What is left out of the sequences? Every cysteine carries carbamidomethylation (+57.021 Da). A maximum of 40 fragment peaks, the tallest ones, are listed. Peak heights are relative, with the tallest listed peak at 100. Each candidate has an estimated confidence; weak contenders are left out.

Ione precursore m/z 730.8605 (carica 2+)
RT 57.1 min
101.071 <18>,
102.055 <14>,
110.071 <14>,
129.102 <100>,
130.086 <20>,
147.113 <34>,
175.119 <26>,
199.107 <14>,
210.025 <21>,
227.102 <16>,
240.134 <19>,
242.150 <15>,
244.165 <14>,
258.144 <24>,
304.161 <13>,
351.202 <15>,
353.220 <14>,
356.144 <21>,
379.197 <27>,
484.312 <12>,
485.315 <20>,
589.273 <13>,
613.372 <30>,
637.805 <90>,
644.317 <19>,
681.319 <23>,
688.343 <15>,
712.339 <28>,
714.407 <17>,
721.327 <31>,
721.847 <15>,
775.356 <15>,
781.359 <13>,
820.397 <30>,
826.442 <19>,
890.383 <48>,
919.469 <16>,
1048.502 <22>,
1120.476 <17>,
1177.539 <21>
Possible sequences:
1. VSPEEVVKCEER (0.90)
Modifications: only the fixed ones; Elemental formula: C60H101N17O23S; Theoretical neutral mass: 1459.6977 Da; Mass error: +6.0 ppm; Explained intensity: 35%; Backbone bonds with an ion: 9 of 11; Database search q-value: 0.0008; Protein match: Eukaryotic translation initiation factor 2 subunit 1 (DPMN_091790, A0A9D4R116); Observed mass: 1459.706 Da
Annotation: {"y10++": 637.805, "y5": 721.327, "y6": 820.397, "y1": 175.119, "y11++": 681.319, "y8": 1048.502, "int PEE": 356.144, "y9": 1177.539, "y7": 919.469, "p-H2O++": 721.847, "Imm-E": 102.055, "y2": 304.161, "y9++": 589.273}
Apparently also in the isolation window: IRNEMMDTETEKTPLQQK, 3+, precursor 731.36. Ions: y1 147.113, b5 644.317, b6 775.356, b7 890.383, b9 1120.476

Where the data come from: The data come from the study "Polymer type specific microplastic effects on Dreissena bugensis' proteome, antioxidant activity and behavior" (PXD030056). Species of origin: Dreissena rostriformis bugensis. The digesting enzyme was trypsin. Data acquired on Q Exactive HF-X.